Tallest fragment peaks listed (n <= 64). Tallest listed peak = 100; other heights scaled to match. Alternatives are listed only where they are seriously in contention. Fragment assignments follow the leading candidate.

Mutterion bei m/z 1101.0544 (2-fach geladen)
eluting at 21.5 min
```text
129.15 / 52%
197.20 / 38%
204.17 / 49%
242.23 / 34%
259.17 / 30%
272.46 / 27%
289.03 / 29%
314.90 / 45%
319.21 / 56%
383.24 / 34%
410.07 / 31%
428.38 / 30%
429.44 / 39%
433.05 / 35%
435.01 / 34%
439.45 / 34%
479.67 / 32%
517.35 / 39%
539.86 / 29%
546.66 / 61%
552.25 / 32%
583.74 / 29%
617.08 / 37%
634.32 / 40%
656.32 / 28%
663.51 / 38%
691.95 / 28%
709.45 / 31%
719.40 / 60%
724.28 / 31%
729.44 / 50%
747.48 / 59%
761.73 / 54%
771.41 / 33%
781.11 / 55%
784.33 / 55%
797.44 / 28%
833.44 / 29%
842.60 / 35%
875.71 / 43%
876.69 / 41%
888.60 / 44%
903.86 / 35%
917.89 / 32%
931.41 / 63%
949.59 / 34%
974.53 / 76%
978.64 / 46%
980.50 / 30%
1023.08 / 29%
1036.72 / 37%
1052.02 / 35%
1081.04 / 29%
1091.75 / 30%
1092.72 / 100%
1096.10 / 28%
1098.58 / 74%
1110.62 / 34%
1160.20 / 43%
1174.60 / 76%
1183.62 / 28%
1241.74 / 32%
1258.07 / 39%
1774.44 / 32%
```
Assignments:
y2	204.17
y3	319.21
y8	875.71
y9	974.53
y19++	980.50
b2	242.23
b4	428.38
y1-H2O	129.15
b8-H2O	797.44
precursor-H2O++	1091.75
ID: QIVSNSGEEPSVVTNNVKDGK (very strong, 99%)
Theoretical neutral mass: 2200.0972 Da
Precursor error: -1.3 ppm
Matched intensity: 16%
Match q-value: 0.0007
Source protein: Chaperonin GroEL (groEL, P25750)
Residues: 453-473
Residues whose order the peaks leave open: Q1-I2, V3-S4, N5-V12, T14-K18, G20-K21

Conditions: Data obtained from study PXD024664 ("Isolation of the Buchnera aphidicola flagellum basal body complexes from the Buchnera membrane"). Sample source (organism): Buchnera aphidicola str. APS (Acyrthosiphon pisum). Experimental condition: strain: APS (symbiont of Acyrthosiphon pisum); material: Buchnera cells isolated from pea aphids; host: Acyrthosiphon pisum line LSR1, 4th instar. The digestion used trypsin. Instrument of acquisition: Orbitrap Fusion. Fragment masses are of low resolution, good to about 0.5 m/z.